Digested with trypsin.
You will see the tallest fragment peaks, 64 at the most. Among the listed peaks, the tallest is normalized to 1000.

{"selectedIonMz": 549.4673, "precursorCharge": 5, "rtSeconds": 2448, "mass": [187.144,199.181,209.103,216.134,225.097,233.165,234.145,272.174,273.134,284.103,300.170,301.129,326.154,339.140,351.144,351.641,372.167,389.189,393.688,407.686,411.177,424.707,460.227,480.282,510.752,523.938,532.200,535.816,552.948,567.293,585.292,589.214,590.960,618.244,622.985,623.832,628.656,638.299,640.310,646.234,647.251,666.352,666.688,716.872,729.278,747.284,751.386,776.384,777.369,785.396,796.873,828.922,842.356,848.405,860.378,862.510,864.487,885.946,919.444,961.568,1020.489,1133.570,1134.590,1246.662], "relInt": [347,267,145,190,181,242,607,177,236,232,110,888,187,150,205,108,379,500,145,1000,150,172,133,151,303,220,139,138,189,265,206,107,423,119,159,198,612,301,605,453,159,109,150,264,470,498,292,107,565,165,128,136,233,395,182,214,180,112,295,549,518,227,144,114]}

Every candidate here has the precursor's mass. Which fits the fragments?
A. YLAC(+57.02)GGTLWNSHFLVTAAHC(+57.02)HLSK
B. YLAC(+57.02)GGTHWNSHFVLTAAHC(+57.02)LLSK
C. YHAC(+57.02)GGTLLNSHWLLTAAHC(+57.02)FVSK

Best fit: C

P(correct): 90%
Assigned peaks:
* 209.103 = internal HA
* 216.134 = y2-H2O
* 225.097 = internal SH
* 234.145 = y2
* 272.174 = internal WL-CO
* 273.134 = a2
* 300.170 = internal WL
* 301.129 = b2
* 339.140 = internal NSH
* 372.167 = b3
* 389.189 = y6^2
* 411.177 = internal SHW
* 424.707 = y7^2
* 460.227 = y8^2
* 480.282 = y4
* 510.752 = y9^2
* 523.938 = y13^3
* 532.200 = b4
* 552.948 = y14^3
* 567.293 = y10^2
* 589.214 = b5
* 590.960 = y15^3
* 618.244 = a6
* 623.832 = y11^2
* 628.656 = y16^3
* 640.310 = y5
* 646.234 = b6
* 666.352 = y17^3
* 666.688 = y17^3 isotope
* 716.872 = y12^2
* 729.278 = b7-H2O
* 747.284 = b7
* 777.369 = y6
* 785.396 = y13^2
* 796.873 = b14-H2O^2
* 828.922 = y14^2
* 842.356 = b8-H2O
* 848.405 = y7
* 860.378 = b8
* 885.946 = y15^2
* 919.444 = y8
* 1020.489 = y9
* 1133.570 = y10
* 1246.662 = y11